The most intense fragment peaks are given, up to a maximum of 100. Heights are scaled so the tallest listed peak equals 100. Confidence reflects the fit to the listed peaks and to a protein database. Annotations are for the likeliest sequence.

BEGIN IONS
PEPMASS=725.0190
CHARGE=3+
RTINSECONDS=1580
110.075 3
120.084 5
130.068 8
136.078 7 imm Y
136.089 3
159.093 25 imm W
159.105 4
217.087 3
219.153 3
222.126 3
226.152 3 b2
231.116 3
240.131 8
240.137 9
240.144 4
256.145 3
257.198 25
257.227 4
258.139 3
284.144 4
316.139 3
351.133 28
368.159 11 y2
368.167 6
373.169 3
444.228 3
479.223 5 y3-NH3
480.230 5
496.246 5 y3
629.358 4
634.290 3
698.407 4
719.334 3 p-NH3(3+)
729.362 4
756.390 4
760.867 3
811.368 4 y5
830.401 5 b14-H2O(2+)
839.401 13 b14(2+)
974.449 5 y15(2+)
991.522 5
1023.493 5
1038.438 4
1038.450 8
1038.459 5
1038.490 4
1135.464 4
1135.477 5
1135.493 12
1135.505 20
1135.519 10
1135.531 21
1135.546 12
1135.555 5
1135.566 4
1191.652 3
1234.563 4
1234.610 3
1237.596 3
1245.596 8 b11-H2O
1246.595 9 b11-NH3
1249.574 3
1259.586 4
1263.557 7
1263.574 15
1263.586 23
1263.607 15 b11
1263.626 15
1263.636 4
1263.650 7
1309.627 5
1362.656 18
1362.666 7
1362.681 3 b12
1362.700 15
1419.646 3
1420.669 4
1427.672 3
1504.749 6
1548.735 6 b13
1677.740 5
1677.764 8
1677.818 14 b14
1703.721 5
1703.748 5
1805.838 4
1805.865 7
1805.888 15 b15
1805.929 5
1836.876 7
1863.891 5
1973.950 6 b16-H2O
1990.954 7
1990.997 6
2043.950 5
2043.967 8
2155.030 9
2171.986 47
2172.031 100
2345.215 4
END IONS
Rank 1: KPWGRTASYTDVWEKWY
Chance of being right: 0.90
Close rivals: none in contention
Elemental formula: C104H141N25O27
Calculated mass: 2172.0429 Da
Precursor mass error: -3.5 ppm
Cleavages seen: 6 of 16
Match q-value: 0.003
Protein match: Glycosyltransferase 8 domain-containing protein 1 (GLT8D1, Q68CQ7)
Location: 334-350
Taxon: Homo sapiens
Residues the ladder does not order: K1-P2, W3-D11, W16-Y17

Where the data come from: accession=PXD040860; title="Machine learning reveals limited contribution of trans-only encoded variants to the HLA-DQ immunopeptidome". Sample from Homo sapiens. Experimental condition: run type: fraction series; strain: IHW09084; material: HLA-homozygous B lymphoblastoid cells; medium: RPMI with 15% fetal bovine serum and sodium pyruvate; extract: HLA-DQ-bound peptides (SPVL3 antibody affinity eluate); fraction: RP-HPLC fraction 24. These are peptides measured without any protease digest. The mass spectrometer used for acquisition was TripleTOF 5600.